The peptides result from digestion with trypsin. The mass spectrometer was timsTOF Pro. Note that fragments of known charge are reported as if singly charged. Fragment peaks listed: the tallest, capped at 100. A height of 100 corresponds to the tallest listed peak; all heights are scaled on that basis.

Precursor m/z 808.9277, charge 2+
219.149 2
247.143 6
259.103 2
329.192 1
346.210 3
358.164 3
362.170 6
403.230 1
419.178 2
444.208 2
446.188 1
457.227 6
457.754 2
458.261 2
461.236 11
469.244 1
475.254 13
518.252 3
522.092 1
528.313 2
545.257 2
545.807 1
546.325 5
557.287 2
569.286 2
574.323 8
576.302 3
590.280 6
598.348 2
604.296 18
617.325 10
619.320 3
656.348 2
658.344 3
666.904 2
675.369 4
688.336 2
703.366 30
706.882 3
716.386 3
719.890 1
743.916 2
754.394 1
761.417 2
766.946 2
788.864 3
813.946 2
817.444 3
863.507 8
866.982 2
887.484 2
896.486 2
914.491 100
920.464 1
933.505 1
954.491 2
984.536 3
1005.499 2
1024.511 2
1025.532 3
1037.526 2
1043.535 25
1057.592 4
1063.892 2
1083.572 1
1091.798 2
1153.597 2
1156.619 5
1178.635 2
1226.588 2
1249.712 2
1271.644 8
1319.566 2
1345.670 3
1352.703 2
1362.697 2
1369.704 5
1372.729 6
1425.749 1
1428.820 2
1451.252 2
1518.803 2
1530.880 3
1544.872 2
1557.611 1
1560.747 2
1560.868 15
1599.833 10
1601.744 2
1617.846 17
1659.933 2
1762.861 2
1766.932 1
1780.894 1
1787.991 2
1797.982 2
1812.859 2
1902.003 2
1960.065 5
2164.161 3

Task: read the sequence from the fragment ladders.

Since the precursor at m/z 808.9277 has charge 2+, its neutral mass is 1615.841 Da.

The y ions, taken from the C-terminus, build up from water plus a proton (19.018):
y ion 403.230: +384.212 = an unassigned stretch
y ion 518.252: +115.022 = D
y ion 617.325: +99.073 = V
y ion 716.386: +99.061 = V
y ion 817.444: +101.058 = T
y ion 914.491: +97.047 = P
y ion 1043.535: +129.044 = E
y ion 1156.619: +113.084 = L/I
y ion 1271.644: +115.025 = D
MH+ minus the last y ion: 345.20 = an unassigned stretch

b ladder as read from the N-terminus, with a proton (1.007) as the base:
b2 247.143: +246.136 = perhaps F + V (order unknown)
b3 346.210: +99.067 = V
b4 461.236: +115.026 = D
b5 574.323: +113.087 = L/I
b6 703.366: +129.043 = E

What the steps support is [246.136]VDLEPTVVD[384.212]; they leave the rest open. L = Leu or Ile.

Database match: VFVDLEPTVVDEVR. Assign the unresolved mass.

246.136 = VF (calculated 246.137)
384.212 = EVR (calculated 384.212)
The whole peptide comes to 1615.846 Da, against 1615.841 measured.

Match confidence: confident
Interpreted peaks:
mz,ion
914.49,y8
703.37,b6
1043.54,y9
475.25,FVDL internal
461.24,b4
617.33,y5
574.32,b5
1271.64,y11
247.14,b2
362.17,FVD internal
457.23,VDLE internal
1156.62,y10
546.33,a5
675.37,a6
518.25,y4
817.44,y7
1025.53,y9-18
346.21,b3
716.39,y6
1352.70,y12-18
896.49,y8-18
219.15,a2
457.75,y8^2
403.23,y3